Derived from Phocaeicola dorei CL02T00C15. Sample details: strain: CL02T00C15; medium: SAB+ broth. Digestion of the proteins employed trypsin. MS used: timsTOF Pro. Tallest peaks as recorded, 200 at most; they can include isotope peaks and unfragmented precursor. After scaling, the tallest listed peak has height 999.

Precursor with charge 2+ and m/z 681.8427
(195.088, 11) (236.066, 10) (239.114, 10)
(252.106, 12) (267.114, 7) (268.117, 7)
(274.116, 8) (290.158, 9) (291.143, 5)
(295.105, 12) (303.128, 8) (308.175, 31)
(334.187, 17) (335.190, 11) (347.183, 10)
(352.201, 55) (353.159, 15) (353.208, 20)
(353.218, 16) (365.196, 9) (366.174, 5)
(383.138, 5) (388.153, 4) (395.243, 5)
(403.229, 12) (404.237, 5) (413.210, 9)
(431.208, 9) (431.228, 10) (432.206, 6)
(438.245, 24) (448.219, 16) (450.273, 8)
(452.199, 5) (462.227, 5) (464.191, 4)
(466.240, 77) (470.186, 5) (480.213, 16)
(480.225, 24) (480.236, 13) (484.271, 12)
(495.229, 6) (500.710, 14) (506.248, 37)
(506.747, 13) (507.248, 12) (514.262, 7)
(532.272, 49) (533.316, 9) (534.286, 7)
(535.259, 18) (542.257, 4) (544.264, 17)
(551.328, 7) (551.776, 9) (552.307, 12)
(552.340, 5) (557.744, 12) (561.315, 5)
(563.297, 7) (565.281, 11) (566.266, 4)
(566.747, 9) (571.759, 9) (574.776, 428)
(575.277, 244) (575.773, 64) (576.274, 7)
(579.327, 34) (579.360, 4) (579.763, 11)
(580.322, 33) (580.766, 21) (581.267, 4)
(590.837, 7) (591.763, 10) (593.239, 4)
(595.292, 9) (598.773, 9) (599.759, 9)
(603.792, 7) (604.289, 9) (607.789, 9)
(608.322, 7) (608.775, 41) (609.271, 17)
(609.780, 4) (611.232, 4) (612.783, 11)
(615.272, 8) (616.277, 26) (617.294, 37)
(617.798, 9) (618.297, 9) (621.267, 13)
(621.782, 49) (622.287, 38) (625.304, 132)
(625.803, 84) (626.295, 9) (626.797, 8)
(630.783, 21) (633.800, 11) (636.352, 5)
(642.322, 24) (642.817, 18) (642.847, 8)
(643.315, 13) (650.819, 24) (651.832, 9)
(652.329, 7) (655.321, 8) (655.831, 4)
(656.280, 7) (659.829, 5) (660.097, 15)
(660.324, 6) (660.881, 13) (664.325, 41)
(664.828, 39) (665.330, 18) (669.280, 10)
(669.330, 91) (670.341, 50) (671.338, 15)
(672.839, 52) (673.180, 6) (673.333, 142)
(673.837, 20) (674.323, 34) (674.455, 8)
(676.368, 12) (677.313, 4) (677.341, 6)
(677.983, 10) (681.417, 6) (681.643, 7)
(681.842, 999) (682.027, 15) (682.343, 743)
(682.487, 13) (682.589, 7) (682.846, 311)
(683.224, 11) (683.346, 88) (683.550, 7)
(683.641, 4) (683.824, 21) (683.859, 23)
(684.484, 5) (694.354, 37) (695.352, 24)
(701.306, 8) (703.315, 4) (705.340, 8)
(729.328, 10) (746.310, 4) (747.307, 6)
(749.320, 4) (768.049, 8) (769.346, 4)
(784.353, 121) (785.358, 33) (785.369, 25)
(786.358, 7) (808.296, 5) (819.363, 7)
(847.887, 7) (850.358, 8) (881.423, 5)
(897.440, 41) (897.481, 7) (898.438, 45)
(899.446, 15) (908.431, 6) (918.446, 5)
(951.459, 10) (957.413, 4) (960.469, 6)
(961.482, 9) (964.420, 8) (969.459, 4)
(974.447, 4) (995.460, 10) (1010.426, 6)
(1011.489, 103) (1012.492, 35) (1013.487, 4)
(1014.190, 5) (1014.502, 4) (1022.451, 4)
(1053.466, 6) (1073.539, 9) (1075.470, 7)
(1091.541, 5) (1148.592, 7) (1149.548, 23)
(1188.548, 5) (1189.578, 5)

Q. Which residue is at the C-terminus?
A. Arginine (R)

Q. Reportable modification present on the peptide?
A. No, nothing to report.

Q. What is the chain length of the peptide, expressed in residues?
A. Number of residues: 11.

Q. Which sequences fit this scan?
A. LTHNLDHELDR (99%)

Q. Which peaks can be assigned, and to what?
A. 239.11 (int TH) | 334.19 (b3-H2O) | 352.20 (b3) | 353.16 (int THN) | 365.20 (int HNL) | 403.23 (y3) | 438.25 (a4) | 466.24 (b4) | 506.25 (y8(2+)) | 506.75 (y8(2+) 13C) | 507.25 (y8(2+) 13C2) | 514.26 (y4-H2O) | 532.27 (y4) | 551.33 (a5) | 561.32 (b5-H2O) | 566.27 (y9-NH3(2+)) | 574.78 (y9(2+)) | 575.28 (y9(2+) 13C) | 575.77 (y9(2+) 13C2) | 576.27 (y9(2+) 13C3) | 579.33 (b5) | 625.30 (y10(2+)) | 625.80 (y10(2+) 13C) | 669.33 (y5) | 672.84 (prec-H2O(2+)) | 673.33 (prec-NH3(2+)) | 673.84 (prec-NH3(2+) 13C) | 677.31 (b6-NH3) | 681.84 (prec(2+)) | 682.34 (prec(2+) 13C) | 682.85 (prec(2+) 13C2) | 683.35 (prec(2+) 13C3) | 694.35 (b6) | 695.35 (b6 13C) | 784.35 (y6) | 785.36 (y6 13C) | 786.36 (y6 13C2) | 897.44 (y7) | 898.44 (y7 13C) | 899.45 (y7 13C2) | 960.47 (b8) | 1011.49 (y8) | 1012.49 (y8 13C) | 1013.49 (y8 13C2) | 1073.54 (b9) | 1188.55 (b10)